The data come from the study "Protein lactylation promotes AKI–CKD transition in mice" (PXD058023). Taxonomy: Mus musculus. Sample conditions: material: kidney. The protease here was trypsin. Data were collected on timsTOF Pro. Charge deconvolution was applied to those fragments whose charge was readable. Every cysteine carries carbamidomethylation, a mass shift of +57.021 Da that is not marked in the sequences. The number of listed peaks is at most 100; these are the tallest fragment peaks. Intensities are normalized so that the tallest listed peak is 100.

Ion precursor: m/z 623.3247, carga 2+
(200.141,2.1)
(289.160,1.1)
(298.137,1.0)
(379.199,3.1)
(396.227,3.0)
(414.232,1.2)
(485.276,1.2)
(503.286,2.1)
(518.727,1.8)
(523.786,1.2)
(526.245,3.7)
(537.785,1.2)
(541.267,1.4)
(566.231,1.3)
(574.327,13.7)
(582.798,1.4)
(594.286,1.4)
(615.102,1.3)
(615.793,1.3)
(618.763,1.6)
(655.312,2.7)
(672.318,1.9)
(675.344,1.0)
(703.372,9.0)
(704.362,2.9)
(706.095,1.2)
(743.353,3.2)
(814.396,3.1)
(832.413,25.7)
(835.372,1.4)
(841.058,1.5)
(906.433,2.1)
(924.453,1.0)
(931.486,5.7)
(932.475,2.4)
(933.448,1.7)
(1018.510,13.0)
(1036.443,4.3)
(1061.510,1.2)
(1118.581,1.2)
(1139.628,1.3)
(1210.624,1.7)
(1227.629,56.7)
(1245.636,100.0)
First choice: QVSVEEAK[+86.0368]NR 0.90
Molecular formula: C51H88N16O20 | Monoisotopic mass: 1244.6361 Da | Error: -1.0 ppm | Backbone bonds with an ion: 7 of 9 | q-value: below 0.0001 | Protein: Ras-related protein Ral-A (Rala, P63321) | Protein positions: 136-145 | Precursor neutral mass: 1244.635 Da | Order not fixed by the main ion series: Q1-V2, N9-R10
Ion assignments: p = 1245.636 | y6 = 832.413 | y4 = 574.327 | y8 = 1018.510 | y5 = 703.372 | y7 = 931.486 | b5-17 = 526.245 | b7 = 743.353 | y6-18 = 814.396 | a2 = 200.141 | y3 = 503.286 | b6 = 672.318 | y3-18 = 485.276 | b4 = 414.232 | y2 = 289.160 | b3-17 = 298.137